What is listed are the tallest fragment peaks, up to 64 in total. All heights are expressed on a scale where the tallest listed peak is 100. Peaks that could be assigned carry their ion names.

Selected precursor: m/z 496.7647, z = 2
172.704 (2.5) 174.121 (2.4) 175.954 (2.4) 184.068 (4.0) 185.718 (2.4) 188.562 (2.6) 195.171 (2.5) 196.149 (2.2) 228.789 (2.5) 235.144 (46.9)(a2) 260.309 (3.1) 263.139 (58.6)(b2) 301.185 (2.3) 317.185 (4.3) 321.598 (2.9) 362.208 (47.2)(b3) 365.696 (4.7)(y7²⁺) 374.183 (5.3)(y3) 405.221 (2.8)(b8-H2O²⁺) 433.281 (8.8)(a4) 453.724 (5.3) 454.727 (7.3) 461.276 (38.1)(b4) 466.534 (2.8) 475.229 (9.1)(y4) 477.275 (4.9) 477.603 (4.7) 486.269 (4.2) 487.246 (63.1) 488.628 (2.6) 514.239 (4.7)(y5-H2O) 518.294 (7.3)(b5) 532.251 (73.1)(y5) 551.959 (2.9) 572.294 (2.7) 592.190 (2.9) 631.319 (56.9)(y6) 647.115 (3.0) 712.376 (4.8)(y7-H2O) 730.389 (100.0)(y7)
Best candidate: VYVVGTAHF [high, 99%]
Theoretical neutral mass: 991.5127 Da | Matched intensity: 77% | Bonds covered: 5 of 8 | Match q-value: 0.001 | Species: Homo sapiens | Measured neutral mass: 991.515 Da | Order not fixed by the main ion series: V1-Y2, A7-F9

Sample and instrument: The origin of the sample is Homo sapiens. Recorded for this sample: material: peripheral blood mononuclear cells; clinical group: acute myeloid leukemia; extract: HLA-bound peptides (immunoprecipitation). The peptides were not produced by a protease digestion step. Fragmentation method: CID.